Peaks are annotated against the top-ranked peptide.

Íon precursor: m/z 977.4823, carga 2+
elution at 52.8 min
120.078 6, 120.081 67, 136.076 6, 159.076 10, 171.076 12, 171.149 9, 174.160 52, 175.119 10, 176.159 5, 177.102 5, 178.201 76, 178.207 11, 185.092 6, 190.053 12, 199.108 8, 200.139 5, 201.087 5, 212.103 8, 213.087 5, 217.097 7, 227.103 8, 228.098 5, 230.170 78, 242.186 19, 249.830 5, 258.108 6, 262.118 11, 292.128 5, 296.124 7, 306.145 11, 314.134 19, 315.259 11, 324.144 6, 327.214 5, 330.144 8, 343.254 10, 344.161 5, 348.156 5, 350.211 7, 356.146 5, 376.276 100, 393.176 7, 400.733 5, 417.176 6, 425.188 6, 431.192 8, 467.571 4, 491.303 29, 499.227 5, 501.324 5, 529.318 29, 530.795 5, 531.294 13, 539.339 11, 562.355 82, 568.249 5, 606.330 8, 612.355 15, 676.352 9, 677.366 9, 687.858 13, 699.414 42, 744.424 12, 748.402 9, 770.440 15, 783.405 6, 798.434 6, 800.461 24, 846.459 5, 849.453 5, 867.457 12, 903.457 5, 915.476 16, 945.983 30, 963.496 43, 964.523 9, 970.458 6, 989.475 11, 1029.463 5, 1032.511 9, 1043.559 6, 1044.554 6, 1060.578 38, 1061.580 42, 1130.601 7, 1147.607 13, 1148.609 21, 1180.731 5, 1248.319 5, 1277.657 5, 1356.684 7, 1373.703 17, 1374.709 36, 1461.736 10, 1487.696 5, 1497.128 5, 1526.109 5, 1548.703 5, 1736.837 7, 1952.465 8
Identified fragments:
376.276: y1
562.355: y2
699.414: y3
800.461: y4
1060.578: y6
1147.607: y7
1373.703: y9
159.076: b2
306.145: b3
393.176: b4
1043.559: y6-NH3
1356.684: y9-NH3
292.128: int GFS
296.124: int SPE-H2O
314.134: int SPE
330.144: int SPY-H2O
348.156: int SPY
499.227: int PYTH
120.081: immonium F
136.076: immonium Y
230.170: whole tag
1044.554: y6-NH3 iso1
1061.580: y6 iso1
First choice: TGFSTSPESPYTHWK[+229.1629]
How sure: 0.99
Other candidates: none close
PTMs: a TMT 6/10/11-plex tag on K15
Share of listed intensity explained: 41%
Bond coverage: 10 of 14
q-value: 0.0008
From protein: Protein arginine N-methyltransferase 1 (Prmt1, Q9JIF0)
Residues: 299-313
Protein's organism: Mus musculus
Precursor neutral mass: 1952.950 Da
Order not shown by the fragments: T1-G2, T5-S6, P7-E8, P10-Y11

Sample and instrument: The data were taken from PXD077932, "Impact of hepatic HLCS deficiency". The material is from Mus musculus. Sample details: run type: fraction series; material: liver; genotype: Hlcs floxed; time: 24 h fasted; tmt mix: eGFP-injected control and iCre-injected Hlcs liver knockout; fraction: 14. Proteins were proteolysed with trypsin. Mass spectrometer Orbitrap Fusion Lumos, fragmentation HCD.